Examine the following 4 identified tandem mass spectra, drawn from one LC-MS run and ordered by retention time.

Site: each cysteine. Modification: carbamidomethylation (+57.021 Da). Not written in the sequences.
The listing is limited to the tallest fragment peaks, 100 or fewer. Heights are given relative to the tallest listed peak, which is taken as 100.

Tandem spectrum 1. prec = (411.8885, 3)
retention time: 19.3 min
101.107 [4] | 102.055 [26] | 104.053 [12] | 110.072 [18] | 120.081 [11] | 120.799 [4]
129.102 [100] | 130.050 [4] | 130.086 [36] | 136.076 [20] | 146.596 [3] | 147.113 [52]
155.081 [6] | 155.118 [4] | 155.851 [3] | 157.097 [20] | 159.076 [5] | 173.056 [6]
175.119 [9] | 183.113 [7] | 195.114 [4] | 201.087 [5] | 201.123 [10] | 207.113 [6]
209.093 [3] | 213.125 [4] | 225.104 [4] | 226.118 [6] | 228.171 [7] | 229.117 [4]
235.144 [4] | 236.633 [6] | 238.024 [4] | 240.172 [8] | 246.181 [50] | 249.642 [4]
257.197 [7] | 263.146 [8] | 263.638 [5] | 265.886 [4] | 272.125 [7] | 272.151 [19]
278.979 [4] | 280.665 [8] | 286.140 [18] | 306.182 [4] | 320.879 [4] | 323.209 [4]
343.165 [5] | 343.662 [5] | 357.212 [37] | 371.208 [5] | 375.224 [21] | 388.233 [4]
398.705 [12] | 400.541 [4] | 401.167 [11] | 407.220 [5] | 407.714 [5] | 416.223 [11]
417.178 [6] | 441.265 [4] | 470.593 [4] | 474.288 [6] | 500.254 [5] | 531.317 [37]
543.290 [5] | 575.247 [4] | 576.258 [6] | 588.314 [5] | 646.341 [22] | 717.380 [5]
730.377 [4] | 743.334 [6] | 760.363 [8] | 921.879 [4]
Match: KKMEADGVEVK 99%
Mods: none
Source protein: Protein Red (IK, Q13123)
Protein positions: 543-553
Annotation: a1+ at 101.107, Imm-E at 102.055, Imm-M at 104.053, b2++ at 129.102, y1-NH3+ at 130.086, y1+ at 147.113, GV internal at 157.097, DG internal at 173.056, EA internal at 201.087, VE-CO internal at 201.123, y2-H2O+ at 228.171, VE internal at 229.117, b2-NH3+ at 240.172, y2+ at 246.181, b2+ at 257.197, DGV internal at 272.125, GVE internal at 286.140, b6-H2O++ at 343.165, b6-NH3++ at 343.662, y3-H2O+ at 357.212, b3-NH3+ at 371.208, y3+ at 375.224, b3+ at 388.233, DGVE internal at 401.167, y4+ at 474.288, b4-NH3+ at 500.254, y5+ at 531.317, b5+ at 588.314, y6+ at 646.341, y7+ at 717.380, b7-NH3+ at 743.334, b7+ at 760.363

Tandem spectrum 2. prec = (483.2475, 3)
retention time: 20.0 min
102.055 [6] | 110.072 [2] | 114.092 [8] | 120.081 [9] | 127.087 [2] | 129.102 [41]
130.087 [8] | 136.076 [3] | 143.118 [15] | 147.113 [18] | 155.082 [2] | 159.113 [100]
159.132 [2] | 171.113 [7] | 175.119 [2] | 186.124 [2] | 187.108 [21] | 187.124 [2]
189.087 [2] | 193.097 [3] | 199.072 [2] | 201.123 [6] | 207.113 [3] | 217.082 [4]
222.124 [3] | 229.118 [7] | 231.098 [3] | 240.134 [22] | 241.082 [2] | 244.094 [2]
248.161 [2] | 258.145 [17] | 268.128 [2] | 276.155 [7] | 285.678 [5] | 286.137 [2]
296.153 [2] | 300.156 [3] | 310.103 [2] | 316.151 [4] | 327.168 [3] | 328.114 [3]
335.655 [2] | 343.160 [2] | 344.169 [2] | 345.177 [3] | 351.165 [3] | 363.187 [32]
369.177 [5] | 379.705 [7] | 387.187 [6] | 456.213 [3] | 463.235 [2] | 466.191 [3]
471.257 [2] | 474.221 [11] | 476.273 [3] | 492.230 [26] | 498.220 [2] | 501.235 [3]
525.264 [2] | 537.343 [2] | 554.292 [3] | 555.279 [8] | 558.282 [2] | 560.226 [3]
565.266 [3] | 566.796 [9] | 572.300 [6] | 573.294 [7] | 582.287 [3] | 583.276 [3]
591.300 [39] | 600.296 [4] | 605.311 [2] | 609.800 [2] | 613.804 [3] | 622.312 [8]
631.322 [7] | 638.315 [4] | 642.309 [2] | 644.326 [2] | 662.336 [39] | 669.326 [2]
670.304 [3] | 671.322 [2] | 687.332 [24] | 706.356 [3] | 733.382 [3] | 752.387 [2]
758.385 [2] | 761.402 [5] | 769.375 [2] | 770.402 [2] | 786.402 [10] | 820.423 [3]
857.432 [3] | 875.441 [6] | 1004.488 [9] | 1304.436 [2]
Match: SVEKENVAVESEK 99%
Mods: none
Source protein: Coiled-coil domain-containing protein 9 (CCDC9, Q9Y3X0)
Protein positions: 60-72
Annotation: Imm-E at 102.055, y1-H2O+ at 129.102, y1-NH3+ at 130.087, VA-CO internal at 143.118, y1+ at 147.113, a2+ at 159.113, VA internal at 171.113, b2+ at 187.108, ES-CO internal at 189.087, ES-H2O internal at 199.072, VE-CO internal at 201.123, ES internal at 217.082, VE internal at 229.118, EN internal at 244.094, y2-H2O+ at 258.145, y2+ at 276.155, y5++ at 296.153, AVE internal at 300.156, b3+ at 316.151, b6-NH3++ at 335.655, ENV internal at 343.160, b6++ at 344.169, y3-H2O+ at 345.177, y3+ at 363.187, EKE-H2O internal at 369.177, EKE internal at 387.187, KENV internal at 471.257, y4-H2O+ at 474.221, y4+ at 492.230, b5-H2O+ at 555.279, y10-NH3++ at 558.282, y10++ at 566.796, b5+ at 573.294, y5+ at 591.300, y11-H2O++ at 622.312, y11++ at 631.322, b12-H2O++ at 642.309, y6-H2O+ at 644.326, y6+ at 662.336, b6-H2O+ at 669.326, b6-NH3+ at 670.304, b6+ at 687.332, y7+ at 761.402, b7-NH3+ at 769.375, b7+ at 786.402, b8+ at 857.432, y8+ at 875.441, y9+ at 1004.488

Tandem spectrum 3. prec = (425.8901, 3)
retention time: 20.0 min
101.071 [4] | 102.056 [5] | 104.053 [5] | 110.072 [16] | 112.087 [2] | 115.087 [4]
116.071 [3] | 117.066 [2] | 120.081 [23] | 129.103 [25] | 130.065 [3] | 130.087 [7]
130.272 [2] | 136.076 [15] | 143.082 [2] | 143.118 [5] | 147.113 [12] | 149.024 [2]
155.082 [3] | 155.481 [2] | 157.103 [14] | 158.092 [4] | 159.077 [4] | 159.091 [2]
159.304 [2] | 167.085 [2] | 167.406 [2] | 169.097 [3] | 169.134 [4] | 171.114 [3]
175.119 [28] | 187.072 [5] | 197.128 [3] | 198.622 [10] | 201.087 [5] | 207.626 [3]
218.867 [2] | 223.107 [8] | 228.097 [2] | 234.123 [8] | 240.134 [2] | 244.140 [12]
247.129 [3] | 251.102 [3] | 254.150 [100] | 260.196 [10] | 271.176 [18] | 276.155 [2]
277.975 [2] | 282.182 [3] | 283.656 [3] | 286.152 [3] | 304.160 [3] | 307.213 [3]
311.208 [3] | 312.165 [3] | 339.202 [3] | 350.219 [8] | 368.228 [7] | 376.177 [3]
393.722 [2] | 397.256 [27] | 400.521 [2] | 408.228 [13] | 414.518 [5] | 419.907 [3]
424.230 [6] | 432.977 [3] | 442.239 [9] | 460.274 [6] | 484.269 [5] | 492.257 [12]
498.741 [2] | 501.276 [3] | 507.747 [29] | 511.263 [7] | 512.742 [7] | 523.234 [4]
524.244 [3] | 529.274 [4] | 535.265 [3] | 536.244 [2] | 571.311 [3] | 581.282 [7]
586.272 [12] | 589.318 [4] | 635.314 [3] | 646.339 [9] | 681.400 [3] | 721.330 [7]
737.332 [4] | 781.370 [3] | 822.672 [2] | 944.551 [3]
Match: RSPTSTGEAELK 90%
Mods: none
Source protein: MAP/microtubule affinity-regulating kinase 4 (MARK4, Q96L34)
Protein positions: 437-448
Annotation: Imm-E at 102.056, Imm-R-NH3 at 112.087, y1-H2O+ at 129.103, y1-NH3+ at 130.087, y1+ at 147.113, b2+ at 244.140, y2+ at 260.196, b4-H2O+ at 424.230, b4+ at 442.239, y4+ at 460.274, a5+ at 501.276, b5-H2O+ at 511.263, b5+ at 529.274, y5-H2O+ at 571.311, y5+ at 589.318, y6+ at 646.339

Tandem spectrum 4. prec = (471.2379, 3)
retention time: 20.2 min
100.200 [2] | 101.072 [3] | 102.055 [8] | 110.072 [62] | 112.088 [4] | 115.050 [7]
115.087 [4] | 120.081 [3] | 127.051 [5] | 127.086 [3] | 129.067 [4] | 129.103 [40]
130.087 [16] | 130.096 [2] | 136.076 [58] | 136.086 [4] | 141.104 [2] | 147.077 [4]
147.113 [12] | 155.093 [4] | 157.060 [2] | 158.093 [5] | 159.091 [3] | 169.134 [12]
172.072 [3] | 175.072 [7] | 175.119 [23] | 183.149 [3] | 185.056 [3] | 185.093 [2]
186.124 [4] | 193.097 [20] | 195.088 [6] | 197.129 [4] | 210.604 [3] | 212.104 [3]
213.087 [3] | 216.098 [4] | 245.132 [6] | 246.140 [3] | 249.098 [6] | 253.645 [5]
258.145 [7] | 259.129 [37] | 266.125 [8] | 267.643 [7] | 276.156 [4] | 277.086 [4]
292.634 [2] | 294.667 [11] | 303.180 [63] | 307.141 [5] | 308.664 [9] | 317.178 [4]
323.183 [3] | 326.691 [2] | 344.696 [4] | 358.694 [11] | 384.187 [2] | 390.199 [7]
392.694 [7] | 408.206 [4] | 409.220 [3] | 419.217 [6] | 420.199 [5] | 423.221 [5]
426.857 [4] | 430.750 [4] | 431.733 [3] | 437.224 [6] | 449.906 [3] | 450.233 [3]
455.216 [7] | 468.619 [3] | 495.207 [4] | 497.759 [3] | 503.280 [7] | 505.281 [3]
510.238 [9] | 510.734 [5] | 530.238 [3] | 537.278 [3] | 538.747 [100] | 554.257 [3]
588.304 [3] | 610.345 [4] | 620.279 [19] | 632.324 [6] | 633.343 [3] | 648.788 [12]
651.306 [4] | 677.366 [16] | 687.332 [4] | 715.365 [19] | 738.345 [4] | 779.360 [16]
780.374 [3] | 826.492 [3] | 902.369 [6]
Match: HGKNPVM[Oxidation]ELNEK 99%
Mods: oxidation on M7
Source protein: Interleukin enhancer-binding factor 3 (ILF3, Q12906)
Protein positions: 524-535
Annotation: Imm-E at 102.055, Imm-H at 110.072, y1-H2O+ at 129.103, y1-NH3+ at 130.087, y1+ at 147.113, b2+ at 195.088, b4-NH3++ at 210.604, y2-H2O+ at 258.145, y2-NH3+ at 259.129, b5++ at 267.643, y2+ at 276.156, b6-NH3++ at 308.664, b6++ at 317.178, b3+ at 323.183, y3+ at 390.199, b4-H2O+ at 419.217, b4-NH3+ at 420.199, b4+ at 437.224, prec-CH4SO+++ at 449.906, b8++ at 455.216, y4+ at 503.280, y5+ at 632.324, b6+ at 633.343, y6-CH4SO+ at 715.365, y6+ at 779.360, b7+ at 780.374

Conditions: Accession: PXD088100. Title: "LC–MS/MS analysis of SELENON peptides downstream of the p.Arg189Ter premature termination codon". Sample: Homo sapiens. Whole-cell lysates or FLAG immunoprecipitates were gel-separated, reduced, alkylated and digested in-gel with trypsin. Analysis used EASY-nLC 1000 nano-LC-MS/MS on a Q Exactive Plus. Sample conditions: strain: HEK293; material: cultured cells; genotype: expressing SELENON R189* nonsense variant (FLAG-tagged); treatment: sodium selenite; dose: 1 µM; extract: whole-cell lysate, gel-separated. The digest was prepared with trypsin. Fragmentation mode: HCD.